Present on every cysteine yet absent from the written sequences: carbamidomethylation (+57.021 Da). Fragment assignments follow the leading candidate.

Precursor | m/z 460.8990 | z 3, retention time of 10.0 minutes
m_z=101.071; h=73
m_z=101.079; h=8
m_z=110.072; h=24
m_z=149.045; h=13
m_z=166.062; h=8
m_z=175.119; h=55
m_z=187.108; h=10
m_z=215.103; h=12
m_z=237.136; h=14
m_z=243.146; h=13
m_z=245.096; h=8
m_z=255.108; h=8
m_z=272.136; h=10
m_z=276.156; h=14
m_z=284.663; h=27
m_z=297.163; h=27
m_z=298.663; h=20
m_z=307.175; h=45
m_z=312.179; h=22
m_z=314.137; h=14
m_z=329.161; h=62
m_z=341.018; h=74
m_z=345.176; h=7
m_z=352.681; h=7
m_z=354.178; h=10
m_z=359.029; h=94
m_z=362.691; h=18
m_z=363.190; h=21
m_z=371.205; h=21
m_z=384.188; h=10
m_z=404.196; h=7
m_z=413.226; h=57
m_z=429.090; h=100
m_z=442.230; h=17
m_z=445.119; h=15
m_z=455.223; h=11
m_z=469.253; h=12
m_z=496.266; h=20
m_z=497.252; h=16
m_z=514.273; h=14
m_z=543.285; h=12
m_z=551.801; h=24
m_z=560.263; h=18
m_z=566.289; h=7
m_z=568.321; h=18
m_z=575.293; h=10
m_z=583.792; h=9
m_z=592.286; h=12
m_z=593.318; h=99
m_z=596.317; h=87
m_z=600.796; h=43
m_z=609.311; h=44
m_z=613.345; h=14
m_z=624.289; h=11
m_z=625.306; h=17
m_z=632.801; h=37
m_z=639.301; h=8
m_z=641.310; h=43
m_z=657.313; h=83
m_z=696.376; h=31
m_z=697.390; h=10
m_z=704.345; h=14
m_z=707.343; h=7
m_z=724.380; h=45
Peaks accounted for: {"y1 +R": 175.119, "y2 +H": 312.179, "y3 +T": 413.226, "y4 +M(+15.99)": 560.263, "y5 +P": 657.313, "y5^2": 329.161, "y9^2": 583.792, "y10^2 +D": 641.310, "b2 +VD": 215.103, "b3 +R": 371.205, "b5 +PQ": 596.317, "b5^2": 298.663, "b6 +Q": 724.380, "b6^2": 362.691, "y4-CH4SO": 496.266, "y5-CH4SO": 593.318, "y5-H2O": 639.301, "y5-CH4SO^2": 297.163, "y6-H2O^2": 384.188, "y9-CH4SO^2": 551.801, "y10-CH4SO^2": 609.311, "y10-NH3^2": 632.801, "b3-NH3": 354.178, "b6-NH3": 707.343, "a2": 187.108, "a5": 568.321, "a6": 696.376, "precursor-NH3^3": 455.223, "immonium Q": 101.071, "immonium H": 110.072}
Leading candidate: VDRPQQPM(+15.99)THR
Probability: 99%
Could also be: -
PTMs: oxidation on M8
Molecular formula: C56H93N21O18S
Intensity explained: 58%
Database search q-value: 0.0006
Protein match: BAG family molecular chaperone regulator 3 (BAG3, O95817)
Protein positions: 299-309
Neutral mass: 1379.675 Da
Termini: one end was not made by the enzyme

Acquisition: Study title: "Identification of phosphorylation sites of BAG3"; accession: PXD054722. organism=Homo sapiens. The study asks which BAG3 residues are phosphorylated by CaMKII, a kinase activated during proteasome inhibition. FLAG-tagged BAG3 was co-expressed in HEK293 cells with an empty Myc vector or with CaMKIIβ or CaMKIIδ (D-S) Myc constructs. BAG3 was then immunopurified and its phosphosites were mapped by LC-MS/MS. Conditions of this sample: strain: HEK293; material: cells; genotype: BAG3-FLAG + CaMKIIδ(D-S)-Myc overexpression; extract: anti-FLAG immunoprecipitate, BAG3 gel band, trypsin digest. Digestion protease: trypsin. The spectra come from Q Exactive, and fragmentation was by HCD.